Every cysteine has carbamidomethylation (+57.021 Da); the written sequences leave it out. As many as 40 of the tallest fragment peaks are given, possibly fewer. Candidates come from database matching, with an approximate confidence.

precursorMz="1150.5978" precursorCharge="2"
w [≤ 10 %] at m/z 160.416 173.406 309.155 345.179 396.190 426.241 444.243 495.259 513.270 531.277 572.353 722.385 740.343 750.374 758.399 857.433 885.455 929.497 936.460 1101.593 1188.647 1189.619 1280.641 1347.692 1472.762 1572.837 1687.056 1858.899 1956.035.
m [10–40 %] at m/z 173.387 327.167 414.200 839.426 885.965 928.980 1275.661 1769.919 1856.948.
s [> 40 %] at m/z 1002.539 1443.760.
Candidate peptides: {"ASSVVSPTQPASSVPFGEAGAVVR": "90%"}
Monoisotopic mass: 2299.1808 Da; Matched intensity: 75%; Bond coverage: 9 of 23; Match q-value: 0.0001; Organism: Ferrimicrobium acidiphilum; Measured neutral mass: 2299.181 Da; Order not fixed by the main ion series: A1-V4, P7-Q9, P10-A11, P15-E18, A19-R24
Labelled peaks:
b4-H2O: 327.167
b4: 345.179
int SPTQ: 414.200
b5-H2O: 426.241
b5: 444.243
int PTQPA: 495.259
b6-H2O: 513.270
b6: 531.277
y6: 572.353
y15 2+: 722.385
b9-H2O: 839.426
b9: 857.433
y18 2+: 885.455
y19 2+: 928.980
y10: 1002.539
y11: 1101.593
y12: 1188.647
y13: 1275.661
b14-H2O: 1280.641
y15: 1443.760
y18: 1769.919
y19: 1856.948
y20: 1956.035

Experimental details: Sampled organism(s): Ferrimicrobium acidiphilum DSM 19497. Experimental condition: run type: fraction series; strain: DSM 19497; material: cells; fraction: basic reverse phase fraction 09. The digest was prepared with trypsin. The instrument was Orbitrap Fusion, and the fragmentation method was HCD.